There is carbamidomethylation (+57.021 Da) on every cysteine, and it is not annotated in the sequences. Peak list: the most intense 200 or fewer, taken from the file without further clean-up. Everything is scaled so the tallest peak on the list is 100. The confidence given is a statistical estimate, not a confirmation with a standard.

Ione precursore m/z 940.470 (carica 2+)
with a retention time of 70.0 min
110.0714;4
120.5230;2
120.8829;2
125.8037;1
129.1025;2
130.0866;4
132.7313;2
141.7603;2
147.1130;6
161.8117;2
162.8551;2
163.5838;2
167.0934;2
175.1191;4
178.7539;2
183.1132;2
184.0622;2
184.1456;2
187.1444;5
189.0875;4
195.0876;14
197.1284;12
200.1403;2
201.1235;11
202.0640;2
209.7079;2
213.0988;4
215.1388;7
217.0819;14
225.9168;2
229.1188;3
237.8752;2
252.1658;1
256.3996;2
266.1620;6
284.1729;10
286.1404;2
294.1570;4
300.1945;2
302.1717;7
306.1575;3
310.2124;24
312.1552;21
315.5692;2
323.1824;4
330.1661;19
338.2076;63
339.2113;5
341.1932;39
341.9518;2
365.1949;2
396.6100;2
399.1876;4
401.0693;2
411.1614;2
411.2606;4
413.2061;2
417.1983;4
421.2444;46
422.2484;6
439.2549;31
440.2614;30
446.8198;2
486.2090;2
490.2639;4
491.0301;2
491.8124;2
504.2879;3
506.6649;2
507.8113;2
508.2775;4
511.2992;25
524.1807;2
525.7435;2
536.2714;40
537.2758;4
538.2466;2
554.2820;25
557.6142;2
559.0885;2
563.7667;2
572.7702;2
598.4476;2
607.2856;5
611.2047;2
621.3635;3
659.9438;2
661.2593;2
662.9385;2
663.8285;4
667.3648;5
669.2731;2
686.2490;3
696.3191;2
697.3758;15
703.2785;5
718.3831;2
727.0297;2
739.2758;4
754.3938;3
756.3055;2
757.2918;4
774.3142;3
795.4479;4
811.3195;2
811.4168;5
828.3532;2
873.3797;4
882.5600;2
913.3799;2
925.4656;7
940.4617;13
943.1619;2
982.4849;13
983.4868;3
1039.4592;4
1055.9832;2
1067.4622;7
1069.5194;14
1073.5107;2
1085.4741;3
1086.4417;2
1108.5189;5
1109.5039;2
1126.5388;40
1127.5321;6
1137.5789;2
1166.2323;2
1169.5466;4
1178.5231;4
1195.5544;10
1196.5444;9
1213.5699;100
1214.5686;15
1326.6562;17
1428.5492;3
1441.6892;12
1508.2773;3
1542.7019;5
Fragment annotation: 147.1130 = y1 +K, 284.1729 = y2 +H, 341.1932 = y3 +G, 511.2992 = y5 +AV, 697.3758 = y6 +W, 925.4656 = y8 +NN, 982.4849 = y9 +G, 1126.5388 = y11 +GS, 563.7667 = y11^2+, 1213.5699 = y12 +S, 607.2856 = y12^2+, 1326.6562 = y13 +I, 663.8285 = y13^2+, 1441.6892 = y14 +D, 338.2076 = b3 +(pyro)-QLI, 439.2549 = b4 +T, 554.2820 = b5 +D, 667.3648 = b6 +I, 754.3938 = b7 +S, 811.4168 = b8 +G, 1069.5194 = b11 +SGN, 129.1025 = y1-H2O, 130.0866 = y1-NH3, 266.1620 = y2-H2O, 323.1824 = y3-H2O, 422.2484 = y4-H2O, 1108.5189 = y11-H2O, 1109.5039 = y11-NH3, 1195.5544 = y12-H2O, 421.2444 = b4-H2O, 536.2714 = b5-H2O, 197.1284 = a2, 310.2124 = a3, 411.2606 = a4, 940.4617 = parent^2+, 167.0934 = int GH-CO, 183.1132 = int IS-H2O, 187.1444 = int IT-CO, 189.0875 = int TD-CO, 195.0876 = int GH, 201.1235 = int IS, 215.1388 = int IT, 217.0819 = int TD, 229.1188 = int DI, 294.1570 = int VGH, 312.1552 = int ITD-H2O, 330.1661 = int ITD, 365.1949 = int AVGH, 417.1983 = int TDIS, 486.2090 = int NNWA, 110.0714 = immonium H, 339.2113 = b3 isotope, 537.2758 = b5-H2O isotope, 983.4868 = y9 isotope, 1214.5686 = y12 isotope
Assignment: (pyro)-QLITDISGSGNNWAVGHK
Certainty: confident, 99%
Mods: cyclisation to pyroglutamate on the N-terminus | Molecular formula: C82H126N24O27 | Matched intensity: 75% | Cleavages seen: 14 of 17 | Organism: Homo sapiens | Precursor neutral mass: 1878.925 Da

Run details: Taxon: Homo sapiens. The sample: clinical group: histologically normal; time: adult; material: testis; extract: basic reversed-phase peptide fractionation; method: basic reversed-phase fractionation, LTQ Orbitrap Elite; fraction: 19. Proteolysis: trypsin. Fragmentation method: HCD.